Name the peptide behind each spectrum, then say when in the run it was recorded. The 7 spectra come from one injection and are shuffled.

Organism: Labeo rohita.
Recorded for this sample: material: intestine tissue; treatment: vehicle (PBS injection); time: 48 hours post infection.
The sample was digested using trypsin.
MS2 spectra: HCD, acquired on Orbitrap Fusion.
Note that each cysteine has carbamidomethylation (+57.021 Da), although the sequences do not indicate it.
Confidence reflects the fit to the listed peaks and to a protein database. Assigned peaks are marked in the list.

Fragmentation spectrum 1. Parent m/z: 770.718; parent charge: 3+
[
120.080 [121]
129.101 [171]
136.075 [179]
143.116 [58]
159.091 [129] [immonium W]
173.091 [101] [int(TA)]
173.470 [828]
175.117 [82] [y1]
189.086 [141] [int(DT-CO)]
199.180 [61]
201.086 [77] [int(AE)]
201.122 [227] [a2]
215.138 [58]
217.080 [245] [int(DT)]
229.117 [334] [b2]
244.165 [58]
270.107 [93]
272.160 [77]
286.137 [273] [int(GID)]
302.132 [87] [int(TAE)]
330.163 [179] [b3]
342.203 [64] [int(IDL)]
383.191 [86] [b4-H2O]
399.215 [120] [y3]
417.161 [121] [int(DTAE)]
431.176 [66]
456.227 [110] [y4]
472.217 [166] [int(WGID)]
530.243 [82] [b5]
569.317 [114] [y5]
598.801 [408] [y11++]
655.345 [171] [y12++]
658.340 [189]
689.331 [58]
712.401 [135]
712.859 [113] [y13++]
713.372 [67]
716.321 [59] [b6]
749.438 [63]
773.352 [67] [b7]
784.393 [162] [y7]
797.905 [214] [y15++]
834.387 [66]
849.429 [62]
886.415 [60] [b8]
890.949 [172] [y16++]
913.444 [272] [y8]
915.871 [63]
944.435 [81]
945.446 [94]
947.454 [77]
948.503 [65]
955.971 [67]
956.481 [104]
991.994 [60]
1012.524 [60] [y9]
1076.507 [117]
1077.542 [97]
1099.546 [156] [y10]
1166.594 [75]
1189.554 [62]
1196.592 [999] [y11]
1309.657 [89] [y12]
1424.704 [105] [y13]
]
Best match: IDTAEWGIDLPSVESQLGSHR (prob. 99%)
Recorded at 85.4 min

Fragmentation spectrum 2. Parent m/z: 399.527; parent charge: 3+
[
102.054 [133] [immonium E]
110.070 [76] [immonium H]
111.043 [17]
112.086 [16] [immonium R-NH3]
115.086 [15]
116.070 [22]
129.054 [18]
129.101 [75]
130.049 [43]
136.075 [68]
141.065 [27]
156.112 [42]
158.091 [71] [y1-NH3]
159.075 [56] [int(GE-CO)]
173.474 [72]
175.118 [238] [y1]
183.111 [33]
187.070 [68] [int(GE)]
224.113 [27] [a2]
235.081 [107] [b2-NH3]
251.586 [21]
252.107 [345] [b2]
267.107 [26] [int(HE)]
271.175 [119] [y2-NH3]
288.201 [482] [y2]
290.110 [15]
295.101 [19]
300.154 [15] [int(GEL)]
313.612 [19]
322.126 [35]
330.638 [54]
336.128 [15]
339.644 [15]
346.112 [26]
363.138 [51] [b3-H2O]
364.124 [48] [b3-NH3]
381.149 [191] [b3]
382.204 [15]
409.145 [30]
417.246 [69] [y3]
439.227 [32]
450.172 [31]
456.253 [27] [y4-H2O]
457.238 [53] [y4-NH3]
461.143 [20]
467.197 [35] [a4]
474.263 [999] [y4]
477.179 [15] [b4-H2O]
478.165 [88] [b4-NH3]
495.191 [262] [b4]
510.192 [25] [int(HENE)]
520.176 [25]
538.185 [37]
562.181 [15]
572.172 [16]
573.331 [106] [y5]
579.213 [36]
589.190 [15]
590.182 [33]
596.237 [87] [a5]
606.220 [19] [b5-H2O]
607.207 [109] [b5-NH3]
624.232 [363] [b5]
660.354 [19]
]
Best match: NHENEVGELR (prob. 99%)
Recorded at 22.8 min

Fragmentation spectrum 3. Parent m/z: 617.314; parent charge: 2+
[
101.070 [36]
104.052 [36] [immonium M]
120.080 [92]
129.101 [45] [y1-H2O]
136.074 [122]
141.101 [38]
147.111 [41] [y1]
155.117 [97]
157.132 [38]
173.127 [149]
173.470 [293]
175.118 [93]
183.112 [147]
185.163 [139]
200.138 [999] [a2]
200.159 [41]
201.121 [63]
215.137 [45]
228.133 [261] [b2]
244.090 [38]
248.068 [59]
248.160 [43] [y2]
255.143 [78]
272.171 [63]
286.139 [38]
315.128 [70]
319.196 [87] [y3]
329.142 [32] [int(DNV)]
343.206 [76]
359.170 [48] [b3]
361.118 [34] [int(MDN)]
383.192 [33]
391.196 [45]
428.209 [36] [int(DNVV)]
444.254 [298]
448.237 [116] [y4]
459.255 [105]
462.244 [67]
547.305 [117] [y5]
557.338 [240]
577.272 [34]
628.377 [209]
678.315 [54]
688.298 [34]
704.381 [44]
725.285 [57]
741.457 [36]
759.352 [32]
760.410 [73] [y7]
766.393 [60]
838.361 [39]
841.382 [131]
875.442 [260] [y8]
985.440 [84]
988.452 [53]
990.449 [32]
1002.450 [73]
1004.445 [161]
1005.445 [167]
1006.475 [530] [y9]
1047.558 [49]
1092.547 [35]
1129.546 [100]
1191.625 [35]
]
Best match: NLMDNVVEATK (prob. 99%)
Probable co-eluting peptide: NLYYTDWTR [z=2] - y1 175.118, b3 391.196, y3 462.244, y4 577.272, y5 678.315, y6 841.382, y7 1004.445
Recorded at 64.3 min

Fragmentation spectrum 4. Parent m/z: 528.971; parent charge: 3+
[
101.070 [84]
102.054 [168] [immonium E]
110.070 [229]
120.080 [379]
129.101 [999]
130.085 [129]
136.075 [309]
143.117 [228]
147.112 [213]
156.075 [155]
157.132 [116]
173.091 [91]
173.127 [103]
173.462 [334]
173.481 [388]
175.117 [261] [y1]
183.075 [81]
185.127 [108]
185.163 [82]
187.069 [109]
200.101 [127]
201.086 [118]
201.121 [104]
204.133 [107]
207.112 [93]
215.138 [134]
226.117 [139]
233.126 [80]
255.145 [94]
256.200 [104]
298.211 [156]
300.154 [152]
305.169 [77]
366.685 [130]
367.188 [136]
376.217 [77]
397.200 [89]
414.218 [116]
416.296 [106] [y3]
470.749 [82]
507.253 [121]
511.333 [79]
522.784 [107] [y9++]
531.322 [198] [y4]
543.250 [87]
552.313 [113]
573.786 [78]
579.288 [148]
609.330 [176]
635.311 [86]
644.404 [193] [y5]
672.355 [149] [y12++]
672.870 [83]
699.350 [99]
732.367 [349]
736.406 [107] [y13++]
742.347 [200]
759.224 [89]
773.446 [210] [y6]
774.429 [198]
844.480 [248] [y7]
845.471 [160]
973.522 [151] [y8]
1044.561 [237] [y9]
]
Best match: LKDAIAEAELDLKR (prob. 99%)
Probable co-eluting peptide: AQIEHYIPQMTAGK [z=3] - y1 147.112, b2 200.101, y2 204.133, y4 376.217, y5 507.253, b5 579.288, y6 635.311, y7 732.367, b6 742.347
Recorded at 51.1 min

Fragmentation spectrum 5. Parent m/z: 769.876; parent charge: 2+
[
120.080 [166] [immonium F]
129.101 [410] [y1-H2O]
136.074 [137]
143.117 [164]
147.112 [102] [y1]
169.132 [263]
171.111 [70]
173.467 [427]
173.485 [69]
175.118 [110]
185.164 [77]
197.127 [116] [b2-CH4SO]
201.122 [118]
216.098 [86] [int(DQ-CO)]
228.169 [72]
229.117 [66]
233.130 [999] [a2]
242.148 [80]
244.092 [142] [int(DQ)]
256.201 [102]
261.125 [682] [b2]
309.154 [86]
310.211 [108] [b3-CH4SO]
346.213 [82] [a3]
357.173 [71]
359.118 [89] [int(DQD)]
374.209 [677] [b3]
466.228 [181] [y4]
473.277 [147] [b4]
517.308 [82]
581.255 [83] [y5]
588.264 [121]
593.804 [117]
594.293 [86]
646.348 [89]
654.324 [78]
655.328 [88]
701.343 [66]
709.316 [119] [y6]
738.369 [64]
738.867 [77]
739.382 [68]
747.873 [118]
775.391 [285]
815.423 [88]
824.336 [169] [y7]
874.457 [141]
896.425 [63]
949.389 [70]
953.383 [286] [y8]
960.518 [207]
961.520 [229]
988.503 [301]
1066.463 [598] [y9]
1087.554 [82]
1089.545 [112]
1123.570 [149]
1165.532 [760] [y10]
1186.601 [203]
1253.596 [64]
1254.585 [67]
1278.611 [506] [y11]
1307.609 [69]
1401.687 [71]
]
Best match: M[Oxidation]IIVIEDQDGFDK (prob. 99%)
Probable co-eluting peptide: VKPVFDEPPNPTNVEETLQR [z=3] - y1 175.118, b2 228.169, y4 517.308, y5 646.348, y6 775.391, b7 815.423, y7 874.457, y8 988.503, y9 1089.545, b10 1123.570, y10 1186.601
Recorded at 66.3 min

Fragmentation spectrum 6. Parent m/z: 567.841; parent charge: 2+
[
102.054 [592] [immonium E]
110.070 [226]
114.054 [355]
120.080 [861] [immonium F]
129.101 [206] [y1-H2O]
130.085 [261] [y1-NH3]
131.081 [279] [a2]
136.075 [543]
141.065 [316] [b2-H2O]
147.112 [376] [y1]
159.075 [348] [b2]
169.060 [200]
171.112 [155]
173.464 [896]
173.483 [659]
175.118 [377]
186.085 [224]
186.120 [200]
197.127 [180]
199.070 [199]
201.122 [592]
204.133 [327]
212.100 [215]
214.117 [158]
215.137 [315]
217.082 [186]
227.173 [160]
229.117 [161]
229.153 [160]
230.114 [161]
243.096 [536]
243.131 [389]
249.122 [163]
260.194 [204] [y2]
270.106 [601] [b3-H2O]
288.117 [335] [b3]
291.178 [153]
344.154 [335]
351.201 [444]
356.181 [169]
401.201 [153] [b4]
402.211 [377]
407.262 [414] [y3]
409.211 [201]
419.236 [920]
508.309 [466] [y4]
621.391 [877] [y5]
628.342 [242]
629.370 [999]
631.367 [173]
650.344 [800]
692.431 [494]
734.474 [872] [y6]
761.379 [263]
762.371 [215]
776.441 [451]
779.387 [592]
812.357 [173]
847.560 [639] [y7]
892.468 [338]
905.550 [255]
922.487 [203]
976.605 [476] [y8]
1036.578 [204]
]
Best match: ASELLLTFLK (prob. 99%)
Recorded at 88.2 min

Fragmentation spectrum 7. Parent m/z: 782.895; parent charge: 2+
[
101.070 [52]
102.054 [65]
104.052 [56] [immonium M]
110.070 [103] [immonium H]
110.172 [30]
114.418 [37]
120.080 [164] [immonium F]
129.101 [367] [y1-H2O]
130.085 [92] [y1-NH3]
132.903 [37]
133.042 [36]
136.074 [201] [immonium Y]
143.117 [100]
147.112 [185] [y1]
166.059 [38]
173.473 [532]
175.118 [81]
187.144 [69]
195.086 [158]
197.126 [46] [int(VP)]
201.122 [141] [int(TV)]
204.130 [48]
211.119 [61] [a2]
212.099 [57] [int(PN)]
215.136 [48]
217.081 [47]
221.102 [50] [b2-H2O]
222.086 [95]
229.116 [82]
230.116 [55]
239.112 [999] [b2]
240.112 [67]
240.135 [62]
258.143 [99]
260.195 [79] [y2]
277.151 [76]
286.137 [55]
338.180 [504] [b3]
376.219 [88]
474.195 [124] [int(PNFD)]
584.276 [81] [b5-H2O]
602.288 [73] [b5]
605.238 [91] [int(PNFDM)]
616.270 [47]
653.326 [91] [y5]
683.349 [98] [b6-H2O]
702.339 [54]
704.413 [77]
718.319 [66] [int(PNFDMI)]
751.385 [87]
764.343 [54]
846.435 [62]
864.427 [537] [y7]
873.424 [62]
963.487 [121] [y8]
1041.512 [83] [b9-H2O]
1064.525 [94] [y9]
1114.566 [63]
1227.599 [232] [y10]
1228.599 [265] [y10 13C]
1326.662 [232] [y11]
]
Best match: THVYTVPNFDMIK (prob. 99%)
Recorded at 65.0 min